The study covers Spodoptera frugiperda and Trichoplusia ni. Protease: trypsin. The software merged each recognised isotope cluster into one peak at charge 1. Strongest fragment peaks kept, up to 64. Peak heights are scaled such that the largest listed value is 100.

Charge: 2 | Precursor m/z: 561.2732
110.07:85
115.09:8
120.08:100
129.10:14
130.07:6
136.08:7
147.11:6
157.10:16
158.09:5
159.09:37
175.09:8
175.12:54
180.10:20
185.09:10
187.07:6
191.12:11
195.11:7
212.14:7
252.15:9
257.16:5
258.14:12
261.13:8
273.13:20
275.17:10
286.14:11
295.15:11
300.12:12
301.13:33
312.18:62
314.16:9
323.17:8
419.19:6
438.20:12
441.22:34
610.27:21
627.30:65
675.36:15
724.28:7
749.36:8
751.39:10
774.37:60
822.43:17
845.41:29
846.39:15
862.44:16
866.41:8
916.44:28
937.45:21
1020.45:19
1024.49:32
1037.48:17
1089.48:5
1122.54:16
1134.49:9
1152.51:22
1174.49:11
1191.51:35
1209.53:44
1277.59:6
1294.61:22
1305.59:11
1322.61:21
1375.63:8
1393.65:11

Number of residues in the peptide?
A total of 9 residues.

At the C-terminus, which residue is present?
Arginine, written R.

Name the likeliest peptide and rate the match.
1. PSDFINC[Carbamidomethyl]IR | firm

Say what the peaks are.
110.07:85 [?]
115.09:8 [?]
120.08:100 [imm. F]
129.10:14 [?]
130.07:6 [?]
136.08:7 [?]
147.11:6 [?]
157.10:16 [a2]
158.09:5 [y1-NH3]
159.09:37 [?]
175.09:8 [?]
175.12:54 [y1]
180.10:20 [?]
185.09:10 [b2]
187.07:6 [?]
191.12:11 [?]
195.11:7 [?]
212.14:7 [?]
252.15:9 [?]
257.16:5 [?]
258.14:12 [?]
261.13:8 [?]
273.13:20 [?]
275.17:10 [?]
286.14:11 [?]
295.15:11 [?]
300.12:12 [b3]
301.13:33 [?]
312.18:62 [?]
314.16:9 [?]
323.17:8 [?]
419.19:6 [?]
438.20:12 [?]
441.22:34 [?]
610.27:21 [?]
627.30:65 [?]
675.36:15 [y5]
724.28:7 [?]
749.36:8 [?]
751.39:10 [?]
774.37:60 [?]
822.43:17 [y6]
845.41:29 [?]
846.39:15 [?]
862.44:16 [?]
866.41:8 [?]
916.44:28 [?]
937.45:21 [y7]
1020.45:19 [?]
1024.49:32 [y8]
1037.48:17 [?]
1089.48:5 [?]
1122.54:16 [?]
1134.49:9 [?]
1152.51:22 [?]
1174.49:11 [?]
1191.51:35 [?]
1209.53:44 [?]
1277.59:6 [?]
1294.61:22 [?]
1305.59:11 [?]
1322.61:21 [?]
1375.63:8 [?]
1393.65:11 [?]

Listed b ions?
b2 and b3.

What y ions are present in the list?
y1, y5, y6, y7 and y8.